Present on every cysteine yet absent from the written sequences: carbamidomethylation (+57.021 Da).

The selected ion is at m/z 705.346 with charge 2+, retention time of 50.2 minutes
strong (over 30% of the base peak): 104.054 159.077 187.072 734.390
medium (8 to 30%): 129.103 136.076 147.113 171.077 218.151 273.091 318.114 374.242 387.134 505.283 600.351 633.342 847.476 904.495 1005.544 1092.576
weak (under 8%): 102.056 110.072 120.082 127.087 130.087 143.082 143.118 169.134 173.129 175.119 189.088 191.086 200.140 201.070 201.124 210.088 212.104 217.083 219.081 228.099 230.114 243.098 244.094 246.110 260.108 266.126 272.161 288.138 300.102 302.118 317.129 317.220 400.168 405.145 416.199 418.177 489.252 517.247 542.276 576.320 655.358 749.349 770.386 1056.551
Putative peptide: DAMSTGLTGAMGVAK
Reliability: 99%
Other possibilities: nothing close
Formula: C57H100N16O21S2 | Calculated mass: 1408.6690 Da | Matched intensity: 78% | Cleavages seen: 13 of 14 | Taxon: Equus caballus | Precursor neutral mass: 1408.677 Da | Order not fixed by the main ion series: D1-A2
Peak identities:
ion	m/z
M immonium	104.054
b2	187.072
a2	159.077
y8	734.390
y10	904.495
y2	218.151
y4	374.242
y7	633.342
y12	1092.576
y5	505.283
y1-H2O	129.103
b3	318.114
y11	1005.544
y1	147.113
y9	847.476
int. ST-H2O	171.077
b4-H2O	387.134
int. MS-H2O	201.070
y3	317.220
int. MS	219.081
int. STG-H2O	228.099
y6	576.320
y1-NH3	130.087
int. GAMG	317.129
y2-H2O	200.140
int. STG	246.110
y2-NH3	201.124
int. TGL	272.161
int. MS-CO	191.086
int. ST	189.088
b3-H2O	300.102
int. MGV	288.138
int. TGA-H2O	212.104
b4	405.145
int. TGA	230.114
int. GAM	260.108

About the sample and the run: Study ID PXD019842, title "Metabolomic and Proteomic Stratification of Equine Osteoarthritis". The specimen is from Equus caballus. Recorded for this sample: material: synovial fluid; extract: ProteoMiner depleted. Digestion of the proteins employed trypsin. The measurements were made on Q Exactive.